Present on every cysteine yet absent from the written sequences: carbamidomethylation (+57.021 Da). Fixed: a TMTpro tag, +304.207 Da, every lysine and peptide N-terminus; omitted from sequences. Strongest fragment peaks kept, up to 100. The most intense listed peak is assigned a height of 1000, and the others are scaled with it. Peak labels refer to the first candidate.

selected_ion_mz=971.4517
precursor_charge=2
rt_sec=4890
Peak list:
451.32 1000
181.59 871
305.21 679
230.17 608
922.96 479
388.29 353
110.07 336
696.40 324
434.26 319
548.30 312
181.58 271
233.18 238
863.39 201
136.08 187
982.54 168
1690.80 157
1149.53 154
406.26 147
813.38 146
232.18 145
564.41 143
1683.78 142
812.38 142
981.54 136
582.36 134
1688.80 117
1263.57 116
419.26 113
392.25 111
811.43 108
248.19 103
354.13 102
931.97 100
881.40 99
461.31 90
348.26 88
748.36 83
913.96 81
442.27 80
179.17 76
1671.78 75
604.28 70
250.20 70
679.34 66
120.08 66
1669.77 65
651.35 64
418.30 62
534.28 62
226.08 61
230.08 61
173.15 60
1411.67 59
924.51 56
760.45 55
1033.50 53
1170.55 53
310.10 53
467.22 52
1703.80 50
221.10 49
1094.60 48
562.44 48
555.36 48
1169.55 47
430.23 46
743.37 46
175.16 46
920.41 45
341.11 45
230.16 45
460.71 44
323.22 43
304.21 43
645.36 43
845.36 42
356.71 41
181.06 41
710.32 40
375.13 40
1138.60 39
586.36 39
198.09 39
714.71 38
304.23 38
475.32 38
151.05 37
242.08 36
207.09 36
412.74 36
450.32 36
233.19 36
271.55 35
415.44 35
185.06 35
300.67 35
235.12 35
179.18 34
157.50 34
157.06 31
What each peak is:
mz,ion
451.32,y1
582.36,y2
696.40,y3
811.43,y4
924.51,y5
981.54,y6
1263.57,y8
434.26,b1
548.30,b2
679.34,b3
748.36,b4-H3PO4
863.39,b5-H3PO4
920.41,b6-H3PO4
1033.50,b7-H3PO4
406.26,a1
651.35,a3
305.21,whole tag
982.54,y6 iso1
Putative peptide: ENMS[Phospho]DGLDNMK
Estimated probability: 99%
Competing matches: none close
PTMs: phosphorylation on S4 | Molecular formula: C64[13C]14H131N16[15N]4O30PS2 | Error: +0.9 ppm | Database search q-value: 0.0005 | Protein's organism: Plasmodium falciparum | Precursor neutral mass: 1940.889 Da

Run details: The sample analysed here came from Plasmodium falciparum 3D7. Sample conditions: strain: 3D7; material: schizonts; treatment: compound 2 for 2 h then washout for 15 min; extract: phosphopeptides (SMOAC TiO2 and Fe-NTA), high pH reversed-phase fraction; tmt mix: PKG-GFP control, pkg T695A and pkg T695E lines (rapamycin treated), 3 biological x 2 technical replicates; fraction: 4. The peptides result from digestion with trypsin. The mass spectrometer used was Orbitrap Eclipse, with HCD as the fragmentation method.